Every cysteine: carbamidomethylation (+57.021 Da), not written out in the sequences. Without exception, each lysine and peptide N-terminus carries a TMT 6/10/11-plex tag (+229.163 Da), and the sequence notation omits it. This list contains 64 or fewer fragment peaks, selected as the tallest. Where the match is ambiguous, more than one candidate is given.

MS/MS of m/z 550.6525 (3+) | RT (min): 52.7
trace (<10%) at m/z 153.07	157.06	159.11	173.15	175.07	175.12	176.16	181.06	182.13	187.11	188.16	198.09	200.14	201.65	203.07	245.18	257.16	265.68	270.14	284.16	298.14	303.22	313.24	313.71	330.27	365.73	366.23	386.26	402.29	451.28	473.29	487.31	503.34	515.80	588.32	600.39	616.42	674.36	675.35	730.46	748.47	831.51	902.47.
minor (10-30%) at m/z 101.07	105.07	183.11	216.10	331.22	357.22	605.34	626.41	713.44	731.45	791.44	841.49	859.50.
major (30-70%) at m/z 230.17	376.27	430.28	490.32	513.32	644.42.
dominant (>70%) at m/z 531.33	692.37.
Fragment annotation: b3 at 531.33, y4 at 692.37, intact tag at 230.17, y2 at 490.32, b4 at 644.42, b3-H2O at 513.32, b2 at 430.28, y1 at 376.27, b5-H2O at 713.44, y3 at 605.34, b6 at 859.50, SQ internal at 216.10, b5 at 731.45, b1 at 331.22, Imm-Q at 101.07, y5 at 791.44, b6-H2O at 841.49, b4-H2O at 626.41, y2-NH3 at 473.29, a4 at 616.42, SD internal at 203.07, a6 at 831.51, y4-H2O at 674.36, y4-NH3 at 675.35, a2 at 402.29, a3 at 503.34, SD-CO internal at 175.07, SQ-H2O internal at 198.09, y3-NH3 at 588.32, VS internal at 187.11, VS-CO internal at 159.11, a1 at 303.22, y6-NH3 at 902.47
Proposed sequence: TVTISQVSDNK
How sure: 0.99
Modifications: only the fixed ones | Molecular formula: C65[13C]8H126N16[15N]2O24 | Calculated monoisotopic mass: 1648.9401 Da | Explained intensity: 82% | Bond coverage: 10 of 10 | Species: Mus musculus | Order not shown by the fragments: none

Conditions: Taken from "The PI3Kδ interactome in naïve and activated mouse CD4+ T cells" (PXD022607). The sample material stems from Mus musculus. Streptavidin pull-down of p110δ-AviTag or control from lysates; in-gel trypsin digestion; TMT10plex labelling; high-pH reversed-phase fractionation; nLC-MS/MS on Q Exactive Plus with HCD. Recorded for this sample: material: CD4+ T cell blasts; extract: streptavidin affinity purification; mixed: p110δ-AviTag vs control pull-down, unstimulated vs TCR-stimulated. The proteins were cleaved with trypsin. Mass spectrometer: Q Exactive Plus. Fragmentation method: HCD.